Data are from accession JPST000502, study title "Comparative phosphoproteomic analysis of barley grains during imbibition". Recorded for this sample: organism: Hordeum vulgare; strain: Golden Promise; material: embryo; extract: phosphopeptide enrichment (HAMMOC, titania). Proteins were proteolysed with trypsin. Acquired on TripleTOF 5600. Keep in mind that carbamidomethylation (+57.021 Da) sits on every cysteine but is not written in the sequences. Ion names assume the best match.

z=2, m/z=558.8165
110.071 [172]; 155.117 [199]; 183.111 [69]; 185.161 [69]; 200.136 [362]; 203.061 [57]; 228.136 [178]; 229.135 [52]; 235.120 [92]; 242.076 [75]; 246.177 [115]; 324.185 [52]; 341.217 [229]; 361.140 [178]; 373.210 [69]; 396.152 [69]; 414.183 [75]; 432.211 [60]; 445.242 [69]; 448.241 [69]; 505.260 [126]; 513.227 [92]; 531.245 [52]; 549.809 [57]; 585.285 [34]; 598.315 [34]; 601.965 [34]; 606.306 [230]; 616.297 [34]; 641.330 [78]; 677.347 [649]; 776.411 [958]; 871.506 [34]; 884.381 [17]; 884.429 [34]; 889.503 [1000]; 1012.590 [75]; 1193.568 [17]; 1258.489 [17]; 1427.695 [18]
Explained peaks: a2 (200.136); b2 (228.136); y2 (246.177); b3 (341.217); y4 (448.241); y5 (505.260); parent-H2O^2+ (549.809); y6 (606.306); y7 (677.347); y8 (776.411); y9 (889.503)
Ranked matches:
#1 NIIVATGSDVK: 99%
Modifications: none
Formula: C48H85N13O17
Theoretical neutral mass: 1115.6186 Da
Error: -0.2 ppm
Intensity explained: 67%
Bond coverage: 7 of 10
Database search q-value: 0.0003
Order taken from the database: N1-I2, S8-D9, V10-K11